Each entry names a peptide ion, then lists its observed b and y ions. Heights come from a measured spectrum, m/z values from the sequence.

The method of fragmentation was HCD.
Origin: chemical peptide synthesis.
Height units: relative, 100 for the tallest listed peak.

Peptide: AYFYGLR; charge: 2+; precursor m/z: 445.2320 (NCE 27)
175.119 : 5 = y1; 235.108 : 26 = b2; 254.648 : 1 = y4 2+; 288.203 : 1 = y2; 328.182 : 4 = y5 2+;
345.224 : 21 = y3; 382.176 : 3 = b3; 409.713 : 1 = y6 2+; 508.288 : 45 = y4; 655.356 : 100 = y5;
818.420 : 5 = y6

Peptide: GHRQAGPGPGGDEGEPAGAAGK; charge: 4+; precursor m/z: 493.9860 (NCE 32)
147.113 : 12 = y1; 204.134 : 15 = y2; 275.171 : 8 = y3; 286.164 : 80 = y7 2+; 381.194 : 11 = b8 2+;
403.230 : 30 = y5; 458.231 : 17 = b10 2+; 474.267 : 31 = y6; 486.742 : 12 = b11 2+; 544.255 : 62 = b12 2+;
571.320 : 100 = y7; 607.306 : 31 = b6; 608.776 : 26 = b13 2+; 637.287 : 46 = b14 2+; 701.808 : 26 = b15 2+;
761.380 : 14 = b8

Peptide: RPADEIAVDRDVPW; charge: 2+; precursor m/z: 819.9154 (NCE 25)
254.161 : 20 = b2; 302.150 : 34 = y2; 325.198 : 3 = b3; 401.218 : 6 = y3; 440.225 : 57 = b4;
562.296 : 8 = b10 2+; 569.268 : 9 = b5; 619.810 : 100 = b11 2+; 669.344 : 46 = b12 2+; 672.346 : 34 = y5;
682.352 : 3 = b6; 717.870 : 9 = b13 2+; 753.389 : 2 = b7; 787.373 : 2 = y6; 852.457 : 3 = b8;
886.442 : 1 = y7; 957.479 : 2 = y8; 967.484 : 25 = b9; 1070.563 : 6 = y9; 1199.605 : 24 = y10;
1238.612 : 2 = b11; 1314.632 : 2 = y11; 1385.670 : 8 = y12; 1482.722 : 8 = y13

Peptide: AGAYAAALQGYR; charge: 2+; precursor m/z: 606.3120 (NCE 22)
129.066 : 3 = b2; 175.119 : 9 = y1; 200.103 : 19 = b3; 338.182 : 7 = y2; 363.166 : 30 = b4;
389.714 : 1 = y7 2+; 395.204 : 36 = y3; 425.233 : 2 = y8 2+; 434.203 : 45 = b5; 505.241 : 35 = b6;
506.764 : 26 = y9 2+; 523.262 : 39 = y4; 542.283 : 8 = y10 2+; 570.793 : 2 = y11 2+; 576.278 : 25 = b7;
636.346 : 48 = y5; 689.362 : 18 = b8; 707.383 : 71 = y6; 778.421 : 100 = y7; 817.420 : 11 = b9;
849.458 : 78 = y8; 874.442 : 3 = b10; 1012.521 : 14 = y9; 1037.505 : 3 = b11; 1083.558 : 2 = y10;
1140.580 : 1 = y11

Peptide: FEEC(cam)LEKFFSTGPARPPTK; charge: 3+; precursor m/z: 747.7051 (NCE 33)
147.113 : 40 = y1; 277.118 : 87 = b2; 383.732 : 47 = y7 2+; 406.161 : 27 = b3; 412.243 : 48 = y8 2+;
442.266 : 40 = y4; 462.767 : 15 = y9 2+; 506.283 : 15 = y10 2+; 669.404 : 17 = y6; 679.276 : 10 = b5;
717.399 : 21 = y13 2+; 766.457 : 80 = y7; 781.920 : 14 = y14 2+; 823.478 : 100 = y8; 838.462 : 12 = y15 2+;
918.477 : 26 = y16 2+; 924.526 : 43 = y9; 936.413 : 18 = b7; 982.999 : 43 = y17 2+; 1011.558 : 66 = y10;
1083.482 : 27 = b8; 1158.627 : 30 = y11; 1305.695 : 20 = y12

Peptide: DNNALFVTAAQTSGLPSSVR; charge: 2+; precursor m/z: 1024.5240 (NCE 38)
175.119 : 48 = y1; 230.077 : 73 = b2; 274.187 : 8 = y2; 344.120 : 77 = b3; 361.219 : 10 = y3;
415.157 : 100 = b4; 448.251 : 4 = y4; 545.304 : 91 = y5; 658.388 : 8 = y6; 675.310 : 7 = b6;
715.410 : 20 = y7; 774.378 : 3 = b7; 802.442 : 23 = y8; 903.489 : 29 = y9; 1031.548 : 27 = y10;
1102.585 : 40 = y11; 1173.622 : 35 = y12; 1274.670 : 57 = y13; 1373.738 : 24 = y14; 1520.807 : 10 = y15

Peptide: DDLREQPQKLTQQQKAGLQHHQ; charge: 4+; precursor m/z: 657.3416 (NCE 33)
147.076 : 100 = y1; 231.061 : 16 = b2; 275.130 : 10 = y4 2+; 284.135 : 89 = y2; 344.145 : 3 = b3;
360.183 : 3 = y6 2+; 379.177 : 11 = b6 2+; 395.701 : 8 = y7 2+; 421.194 : 26 = y3; 427.704 : 9 = b7 2+;
459.749 : 10 = y8 2+; 484.920 : 2 = b12 3+; 500.246 : 9 = b4; 506.271 : 5 = y13 3+; 548.969 : 4 = y14 3+;
549.253 : 10 = y4; 570.292 : 8 = b14 3+; 612.323 : 28 = b10 2+; 624.006 : 13 = y16 3+; 629.289 : 20 = b5;
636.669 : 17 = b16 3+; 651.837 : 6 = y11 2+; 655.676 : 4 = b17 3+; 662.337 : 12 = y5; 662.846 : 10 = b11 2+;
693.371 : 7 = b18 3+; 702.361 : 40 = y12 2+; 719.358 : 45 = y6; 726.876 : 14 = b12 2+; 757.348 : 98 = b6;
758.903 : 42 = y13 2+; 781.744 : 29 = b20 3+; 790.395 : 55 = y7; 790.905 : 11 = b13 2+; 799.435 : 9 = y20 3+;
822.950 : 26 = y14 2+; 827.430 : 8 = b21 3+; 854.934 : 10 = b14 2+; 918.490 : 18 = y8; 935.506 : 7 = y16 2+;
982.459 : 28 = b8; 1110.554 : 6 = b9